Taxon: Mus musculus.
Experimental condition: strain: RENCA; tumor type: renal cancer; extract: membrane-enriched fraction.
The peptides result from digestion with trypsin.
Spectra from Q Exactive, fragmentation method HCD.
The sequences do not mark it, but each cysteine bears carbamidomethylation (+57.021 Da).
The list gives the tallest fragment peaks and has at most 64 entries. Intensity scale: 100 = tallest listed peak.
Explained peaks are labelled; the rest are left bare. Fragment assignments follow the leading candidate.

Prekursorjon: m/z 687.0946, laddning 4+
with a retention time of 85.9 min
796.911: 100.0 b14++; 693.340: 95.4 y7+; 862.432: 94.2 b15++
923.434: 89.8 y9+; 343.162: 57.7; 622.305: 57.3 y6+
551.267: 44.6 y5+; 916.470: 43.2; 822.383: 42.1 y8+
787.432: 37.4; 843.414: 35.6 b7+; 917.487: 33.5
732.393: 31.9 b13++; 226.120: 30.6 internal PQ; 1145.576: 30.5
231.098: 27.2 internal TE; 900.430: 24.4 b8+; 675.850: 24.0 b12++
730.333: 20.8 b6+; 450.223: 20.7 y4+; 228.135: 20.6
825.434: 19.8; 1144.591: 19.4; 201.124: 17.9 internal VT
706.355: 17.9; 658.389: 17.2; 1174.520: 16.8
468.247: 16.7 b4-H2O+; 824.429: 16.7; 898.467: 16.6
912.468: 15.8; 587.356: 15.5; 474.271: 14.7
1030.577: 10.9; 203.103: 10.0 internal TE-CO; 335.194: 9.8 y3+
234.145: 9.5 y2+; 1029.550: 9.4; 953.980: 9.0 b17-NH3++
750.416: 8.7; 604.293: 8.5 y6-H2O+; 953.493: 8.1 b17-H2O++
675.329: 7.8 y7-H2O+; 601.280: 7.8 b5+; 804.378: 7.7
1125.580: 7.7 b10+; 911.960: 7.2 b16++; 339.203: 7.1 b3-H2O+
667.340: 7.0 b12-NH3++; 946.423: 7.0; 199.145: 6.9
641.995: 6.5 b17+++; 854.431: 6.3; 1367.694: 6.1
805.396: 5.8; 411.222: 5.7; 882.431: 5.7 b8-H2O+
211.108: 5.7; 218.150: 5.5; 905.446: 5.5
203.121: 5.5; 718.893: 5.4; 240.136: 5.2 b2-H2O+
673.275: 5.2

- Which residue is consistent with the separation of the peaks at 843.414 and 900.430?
  The interval measures 57.016 and matches glycine (G), residue mass 57.021.

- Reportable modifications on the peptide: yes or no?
  No, nothing to report.

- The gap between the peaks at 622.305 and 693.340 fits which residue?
  Peak-to-peak difference 71.035; matches alanine (A), residue mass 71.037.

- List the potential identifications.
  KEVEDELGPKPQLEMVTEAATDTSK (99%)
Likely interfering peptide: LNDLEEALQQAK [z=2] - y2+ 218.150, b2+ 228.135, b3+ 343.162, y4+ 474.271, y6+ 658.389, y7+ 787.432, y8+ 916.470, y10+ 1144.591